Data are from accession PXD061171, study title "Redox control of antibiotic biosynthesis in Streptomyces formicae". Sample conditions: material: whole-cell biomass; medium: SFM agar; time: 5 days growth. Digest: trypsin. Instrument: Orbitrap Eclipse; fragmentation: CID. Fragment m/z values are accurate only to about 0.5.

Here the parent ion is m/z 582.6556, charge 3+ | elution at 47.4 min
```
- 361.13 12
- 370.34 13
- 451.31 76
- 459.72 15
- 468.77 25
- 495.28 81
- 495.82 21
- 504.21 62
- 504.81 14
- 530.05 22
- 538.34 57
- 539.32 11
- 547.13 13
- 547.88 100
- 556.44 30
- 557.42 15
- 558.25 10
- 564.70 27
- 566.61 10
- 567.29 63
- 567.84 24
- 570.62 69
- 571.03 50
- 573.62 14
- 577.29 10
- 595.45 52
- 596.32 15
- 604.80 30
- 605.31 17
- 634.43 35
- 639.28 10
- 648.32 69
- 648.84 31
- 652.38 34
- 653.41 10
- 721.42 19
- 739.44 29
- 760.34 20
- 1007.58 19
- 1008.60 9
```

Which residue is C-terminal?
Lysine, K.

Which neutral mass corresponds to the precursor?
The neutral mass is 1744.945 Da, from (m/z − 1.00728) × 3.

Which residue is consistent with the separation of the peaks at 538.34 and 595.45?
Difference 57.11, in line with glycine (G) (residue mass 57.02).

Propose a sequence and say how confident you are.
[+304.2071]-NLTSDTASGGSK[+304.2071] (secure)

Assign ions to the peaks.
370.34 -> y5(2+) | 451.31 -> y1 | 459.72 -> b6-H2O(2+) | 468.77 -> b6(2+) | 495.28 -> b7-H2O(2+) | 504.21 -> b7(2+) or a2 | 538.34 -> y2 | 539.32 -> y2 iso1 | 547.88 -> b8(2+) | 567.29 -> b9-H2O(2+) | 595.45 -> y3 | 596.32 -> y3 iso1 | 604.80 -> b10(2+) | 639.28 -> b11-H2O(2+) | 648.32 -> b11(2+) | 652.38 -> y4 | 653.41 -> y4 iso1 | 721.42 -> y5-H2O | 739.44 -> y5 | 1007.58 -> b7 | 1008.60 -> b7 iso1

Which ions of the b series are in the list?
b6, b7, b8, b10 and b11.